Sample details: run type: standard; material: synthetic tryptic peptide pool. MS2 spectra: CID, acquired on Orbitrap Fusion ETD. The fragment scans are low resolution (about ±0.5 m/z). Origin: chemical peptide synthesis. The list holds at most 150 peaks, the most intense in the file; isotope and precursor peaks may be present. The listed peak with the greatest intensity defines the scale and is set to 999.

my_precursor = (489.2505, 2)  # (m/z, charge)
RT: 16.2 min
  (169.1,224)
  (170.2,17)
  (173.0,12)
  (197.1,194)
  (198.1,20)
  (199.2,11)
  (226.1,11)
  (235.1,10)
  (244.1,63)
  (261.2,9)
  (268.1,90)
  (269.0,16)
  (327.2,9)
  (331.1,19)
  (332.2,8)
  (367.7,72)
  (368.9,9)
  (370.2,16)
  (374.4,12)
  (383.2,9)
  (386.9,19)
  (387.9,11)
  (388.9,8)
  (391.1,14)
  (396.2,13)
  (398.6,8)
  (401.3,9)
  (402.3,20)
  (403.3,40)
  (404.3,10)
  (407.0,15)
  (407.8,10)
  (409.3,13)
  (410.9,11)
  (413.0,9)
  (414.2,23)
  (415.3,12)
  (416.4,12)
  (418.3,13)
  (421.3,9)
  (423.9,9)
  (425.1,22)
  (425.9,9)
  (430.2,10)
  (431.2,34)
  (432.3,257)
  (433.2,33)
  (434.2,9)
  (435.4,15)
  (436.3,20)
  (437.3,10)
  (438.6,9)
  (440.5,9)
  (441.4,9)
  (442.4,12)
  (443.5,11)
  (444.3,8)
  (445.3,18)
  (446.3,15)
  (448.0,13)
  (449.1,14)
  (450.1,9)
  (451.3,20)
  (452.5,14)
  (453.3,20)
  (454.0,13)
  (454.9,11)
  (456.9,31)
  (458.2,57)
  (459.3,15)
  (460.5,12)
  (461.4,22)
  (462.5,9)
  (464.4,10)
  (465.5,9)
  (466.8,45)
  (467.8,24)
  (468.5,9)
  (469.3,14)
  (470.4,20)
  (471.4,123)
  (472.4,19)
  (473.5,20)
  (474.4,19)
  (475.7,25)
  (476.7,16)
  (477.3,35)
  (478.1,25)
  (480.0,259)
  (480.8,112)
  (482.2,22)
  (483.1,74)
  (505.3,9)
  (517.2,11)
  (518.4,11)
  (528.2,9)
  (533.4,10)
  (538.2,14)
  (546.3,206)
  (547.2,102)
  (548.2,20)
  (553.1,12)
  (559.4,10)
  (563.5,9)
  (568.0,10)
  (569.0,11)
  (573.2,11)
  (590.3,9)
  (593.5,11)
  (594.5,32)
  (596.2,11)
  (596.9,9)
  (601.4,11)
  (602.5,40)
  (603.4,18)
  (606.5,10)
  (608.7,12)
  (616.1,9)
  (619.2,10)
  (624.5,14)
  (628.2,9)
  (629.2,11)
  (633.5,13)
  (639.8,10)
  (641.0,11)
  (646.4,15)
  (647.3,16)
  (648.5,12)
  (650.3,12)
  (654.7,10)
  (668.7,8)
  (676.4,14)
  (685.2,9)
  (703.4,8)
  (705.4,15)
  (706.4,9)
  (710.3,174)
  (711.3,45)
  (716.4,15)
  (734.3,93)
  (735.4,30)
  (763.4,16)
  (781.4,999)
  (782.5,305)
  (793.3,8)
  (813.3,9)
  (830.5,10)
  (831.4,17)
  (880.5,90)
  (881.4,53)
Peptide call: PVAYDTSPK
Match confidence: confident, 99%
PTMs: none
Molecular formula: C44H68N10O15
Bonds covered: 6 of 8
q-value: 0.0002
Precursor neutral mass: 976.486 Da
Peptide ends: one end was not made by the enzyme
Residues the ladder does not order: T6-S7, P8-K9
Matched peaks:
169.1  a2
197.1  b2
244.1  y2
268.1  b3
403.3  a4
431.2  b4
432.3  y4
433.2  y4 13C
480.0  prec-H2O 2+
546.3  b5
547.2  y5
548.2  y5 13C
710.3  y6
711.3  y6 13C
734.3  b7
735.4  b7 13C
781.4  y7
782.5  y7 13C
880.5  y8
881.4  y8 13C